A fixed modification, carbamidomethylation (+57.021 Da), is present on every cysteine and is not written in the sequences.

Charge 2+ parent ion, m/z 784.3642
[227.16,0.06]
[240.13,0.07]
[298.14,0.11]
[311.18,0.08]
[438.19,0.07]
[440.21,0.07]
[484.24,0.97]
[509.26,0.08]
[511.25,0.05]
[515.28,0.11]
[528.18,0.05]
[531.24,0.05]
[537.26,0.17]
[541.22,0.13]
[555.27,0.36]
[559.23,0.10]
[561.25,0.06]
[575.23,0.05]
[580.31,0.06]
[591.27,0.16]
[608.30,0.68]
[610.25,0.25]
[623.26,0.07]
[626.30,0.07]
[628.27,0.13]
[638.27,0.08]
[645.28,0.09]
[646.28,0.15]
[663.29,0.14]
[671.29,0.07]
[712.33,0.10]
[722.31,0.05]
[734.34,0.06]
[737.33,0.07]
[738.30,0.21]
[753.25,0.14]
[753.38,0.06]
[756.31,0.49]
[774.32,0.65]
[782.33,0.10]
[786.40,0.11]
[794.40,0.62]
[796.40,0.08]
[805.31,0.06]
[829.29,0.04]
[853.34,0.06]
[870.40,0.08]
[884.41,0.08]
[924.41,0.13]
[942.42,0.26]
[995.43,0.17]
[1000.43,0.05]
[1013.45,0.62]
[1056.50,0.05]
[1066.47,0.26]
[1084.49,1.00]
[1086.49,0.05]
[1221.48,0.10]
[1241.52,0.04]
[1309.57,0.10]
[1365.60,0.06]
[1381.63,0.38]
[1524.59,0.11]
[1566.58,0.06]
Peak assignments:
| m/z | ion |
|---|---|
| 484.24 | y(5) |
| 555.27 | y(6) |
| 794.40 | y(9) |
| 559.23 | b(5) |
| 646.28 | b(6) |
| 774.32 | b(7) |
| 942.42 | b(9) |
| 1013.45 | b(10) |
| 1084.49 | b(11) |
| 1381.63 | b(14) |
| 537.26 | y(6)-H2O |
| 608.30 | y(7)-H2O |
| 541.22 | b(5)-H2O |
| 628.27 | b(6)-H2O |
| 756.31 | b(7)-H2O |
| 924.41 | b(9)-H2O |
| 995.43 | b(10)-H2O |
| 1066.47 | b(11)-H2O |
| 531.24 | a(5) |
| 1056.50 | a(11) |
| 298.14 | int(APE) |
Best hit: EATEQSQPAAAPEAPA - 90%
Mods: none
Elemental formula: C65H102N18O27
Precursor error: -1.5 ppm
Share of listed intensity explained: 67%
Bonds covered: 7 of 15
Precursor neutral mass: 1566.714 Da

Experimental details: Proteins were proteolysed with trypsin. The instrument in this experiment was timsTOF Pro.